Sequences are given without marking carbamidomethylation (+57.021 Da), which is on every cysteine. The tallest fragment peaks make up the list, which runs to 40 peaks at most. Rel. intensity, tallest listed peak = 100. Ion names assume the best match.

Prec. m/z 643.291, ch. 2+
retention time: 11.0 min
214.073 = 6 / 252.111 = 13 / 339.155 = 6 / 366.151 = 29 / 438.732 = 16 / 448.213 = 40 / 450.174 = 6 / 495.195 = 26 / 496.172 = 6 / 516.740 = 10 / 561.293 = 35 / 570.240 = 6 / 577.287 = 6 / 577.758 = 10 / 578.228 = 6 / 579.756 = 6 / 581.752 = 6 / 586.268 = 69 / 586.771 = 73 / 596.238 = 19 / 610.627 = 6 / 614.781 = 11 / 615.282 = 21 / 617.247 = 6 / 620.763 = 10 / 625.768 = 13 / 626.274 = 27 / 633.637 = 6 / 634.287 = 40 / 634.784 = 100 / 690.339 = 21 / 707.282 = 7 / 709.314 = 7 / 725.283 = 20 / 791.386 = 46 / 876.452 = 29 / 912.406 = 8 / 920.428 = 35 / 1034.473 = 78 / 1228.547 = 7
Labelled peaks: 634.78 = p-NH3^2, 1034.47 = y9, 586.77 = y10^2 isotope, 586.27 = y10^2, 791.39 = y7, 634.29 = p-H2O^2, 448.21 = y4, 920.43 = y8, 561.29 = y5, 366.15 = b4, 495.20 = b5, 690.34 = y6, 725.28 = b7, 596.24 = b6, 252.11 = b3, 614.78 = y11^2, 577.76 = y10-NH3^2, 1228.55 = y11, 578.23 = b6-H2O
Putative peptide: GGHNETEIGTDR
Estimated probability: 0.99
Other possibilities: n/a
Calculated monoisotopic mass: 1284.5695 Da; Explained intensity: 76%; Bond coverage: 8 of 11; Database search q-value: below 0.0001; Neutral mass: 1284.567 Da; Order not fixed by the main ion series: G9-R12

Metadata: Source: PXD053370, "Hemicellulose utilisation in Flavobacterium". Sampled organism(s): Flavobacterium sp. F52. The sample: strain: DSM2064 (UW101); material: whole cells; medium: minimal A medium with xyloglucan. Peptides were produced with trypsin as the protease. Spectrometer: Orbitrap Fusion.